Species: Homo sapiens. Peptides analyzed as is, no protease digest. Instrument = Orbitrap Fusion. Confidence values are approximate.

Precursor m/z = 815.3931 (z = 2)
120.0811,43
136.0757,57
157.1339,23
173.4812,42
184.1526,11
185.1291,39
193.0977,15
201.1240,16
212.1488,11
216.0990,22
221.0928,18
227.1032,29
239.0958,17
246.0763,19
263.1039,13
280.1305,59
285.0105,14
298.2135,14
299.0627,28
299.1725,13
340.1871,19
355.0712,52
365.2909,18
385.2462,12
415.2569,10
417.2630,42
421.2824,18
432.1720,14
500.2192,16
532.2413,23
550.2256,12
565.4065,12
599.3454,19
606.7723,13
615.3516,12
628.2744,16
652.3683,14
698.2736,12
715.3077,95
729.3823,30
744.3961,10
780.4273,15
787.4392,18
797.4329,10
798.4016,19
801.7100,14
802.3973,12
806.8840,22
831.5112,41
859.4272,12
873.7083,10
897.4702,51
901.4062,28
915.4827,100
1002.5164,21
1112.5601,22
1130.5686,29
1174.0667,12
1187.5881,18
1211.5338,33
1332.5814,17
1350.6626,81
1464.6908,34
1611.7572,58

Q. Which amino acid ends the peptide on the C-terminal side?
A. F (phenylalanine).

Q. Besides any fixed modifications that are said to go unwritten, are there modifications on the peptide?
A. No, there is none to report.

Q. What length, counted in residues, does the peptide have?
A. It contains 15 residues.

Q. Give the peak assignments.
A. y2 at 280.1305; y4 at 500.2192; y5 at 628.2744; y6 at 715.3077; y8 at 901.4062; y12 at 1332.5814; b2 at 185.1291; b3 at 298.2135; b4 at 385.2462; b7 at 729.3823; b9 at 915.4827; b10 at 1002.5164; b11 at 1130.5686; b12 at 1187.5881; b13 at 1350.6626; b14 at 1464.6908; y2-NH3 at 263.1039; y6-NH3 at 698.2736; b8-H2O at 798.4016; b9-H2O at 897.4702; b11-H2O at 1112.5601; a2 at 157.1339; p-NH3++ at 806.8840; internal-GY-CO at 193.0977; internal-LS at 201.1240; internal-SQ at 216.0990; internal-GY at 221.0928; internal-SSQE at 432.1720; imm. F at 120.0811; imm. Y at 136.0757

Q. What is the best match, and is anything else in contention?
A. ALLSSQESVSQGYNF
How sure: high

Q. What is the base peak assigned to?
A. m/z 915.4827: b9, the first 9 residues (ALLSSQESV), charge 1+.

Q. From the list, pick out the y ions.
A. y2, y4, y5, y6, y8 and y12.

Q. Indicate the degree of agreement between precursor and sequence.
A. m/z (calc) = 815.3914; error = +2.1 ppm.

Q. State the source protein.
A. Protein transport protein Sec24A (SEC24A, O95486), residues 38 to 52.